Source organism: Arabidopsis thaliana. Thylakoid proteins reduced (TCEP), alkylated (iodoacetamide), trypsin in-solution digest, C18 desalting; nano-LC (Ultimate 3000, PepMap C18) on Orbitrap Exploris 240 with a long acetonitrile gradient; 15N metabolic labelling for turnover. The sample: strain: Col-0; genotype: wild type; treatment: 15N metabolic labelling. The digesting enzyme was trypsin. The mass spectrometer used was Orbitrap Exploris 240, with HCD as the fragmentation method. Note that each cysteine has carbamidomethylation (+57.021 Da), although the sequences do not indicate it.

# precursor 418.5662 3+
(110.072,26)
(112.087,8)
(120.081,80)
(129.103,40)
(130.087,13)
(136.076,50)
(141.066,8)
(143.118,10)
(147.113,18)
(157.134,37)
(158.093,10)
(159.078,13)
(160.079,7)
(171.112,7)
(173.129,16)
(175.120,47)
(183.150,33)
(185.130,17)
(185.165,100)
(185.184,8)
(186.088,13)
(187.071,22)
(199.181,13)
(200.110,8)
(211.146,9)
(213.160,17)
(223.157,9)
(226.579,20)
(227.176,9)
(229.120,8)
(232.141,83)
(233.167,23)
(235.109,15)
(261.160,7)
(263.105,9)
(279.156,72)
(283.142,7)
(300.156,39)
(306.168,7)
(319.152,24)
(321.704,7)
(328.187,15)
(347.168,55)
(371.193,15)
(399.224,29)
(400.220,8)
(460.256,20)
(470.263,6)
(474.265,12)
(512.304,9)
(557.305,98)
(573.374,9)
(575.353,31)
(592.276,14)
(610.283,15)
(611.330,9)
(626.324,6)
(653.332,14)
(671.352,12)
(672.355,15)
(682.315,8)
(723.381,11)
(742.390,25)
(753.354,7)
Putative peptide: VIN(+0.98)ALANPIDGR
Confidence: very strong
Competing matches: none in contention
Calculated mass: 1252.6776 Da
Mass error: -0.6 ppm
Intensity explained: 59%
Bond coverage: 10 of 11
Precursor neutral mass: 1252.677 Da
Identified fragments: [(112.087, "R-NH3 immonium"), (157.134, "int. AL-CO"), (158.093, "y1-NH3"), (159.078, "int. N(+0.98)A-CO"), (175.120, "y1"), (183.150, "int. PI-CO"), (185.130, "int. AL"), (185.165, "a2"), (186.088, "int. AN"), (187.071, "int. N(+0.98)A"), (211.146, "int. PI"), (213.160, "b2"), (229.120, "int. IN(+0.98)"), (232.141, "y2"), (279.156, "y5 2+"), (283.142, "int. ANP"), (300.156, "int. IN(+0.98)A"), (328.187, "b3"), (347.168, "y3"), (371.193, "int. N(+0.98)ALA"), (399.224, "b4"), (460.256, "y4"), (512.304, "b5"), (557.305, "y5"), (653.332, "y6-H2O"), (671.352, "y6"), (742.390, "y7")]